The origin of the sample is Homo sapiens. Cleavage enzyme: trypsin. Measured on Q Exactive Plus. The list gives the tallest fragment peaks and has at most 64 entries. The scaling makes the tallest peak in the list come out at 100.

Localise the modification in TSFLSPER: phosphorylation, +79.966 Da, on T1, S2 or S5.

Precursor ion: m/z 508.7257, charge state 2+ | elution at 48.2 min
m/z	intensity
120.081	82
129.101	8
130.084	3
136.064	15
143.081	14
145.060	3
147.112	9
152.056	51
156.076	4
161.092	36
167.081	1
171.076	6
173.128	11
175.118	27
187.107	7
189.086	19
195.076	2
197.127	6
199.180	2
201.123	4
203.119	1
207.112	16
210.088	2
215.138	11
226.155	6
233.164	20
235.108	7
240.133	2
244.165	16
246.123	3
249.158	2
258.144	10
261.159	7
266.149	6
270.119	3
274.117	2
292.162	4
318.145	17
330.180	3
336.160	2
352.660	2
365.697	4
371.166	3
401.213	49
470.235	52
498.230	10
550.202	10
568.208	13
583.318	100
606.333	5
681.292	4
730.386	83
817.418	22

A fit to b2 at 189.086, y4 at 568.208 and y5 at 681.292 is obtained with S5 and not with S2. When tested against b2 at 189.086, y4 at 568.208 and y5 at 681.292, the placement at S5 holds and the placement at T1 does not. The site is S5: TSFLS[Phospho]PER.

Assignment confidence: 0.99
Peak identities: 175.12 y1 | 401.21 y3 | 568.21 y4 | 681.29 y5 | 189.09 b2 | 336.16 b3 | 470.24 y4-H3PO4 | 550.20 y4-H2O | 583.32 y5-H3PO4 | 292.16 y5-H3PO4^2 | 730.39 y6-H3PO4 | 365.70 y6-H3PO4^2 | 817.42 y7-H3PO4 | 171.08 b2-H2O | 318.15 b3-H2O | 161.09 a2 | 207.11 SF-CO internal | 233.16 FL-CO internal | 235.11 SF internal | 261.16 FL internal | 120.08 imm(F)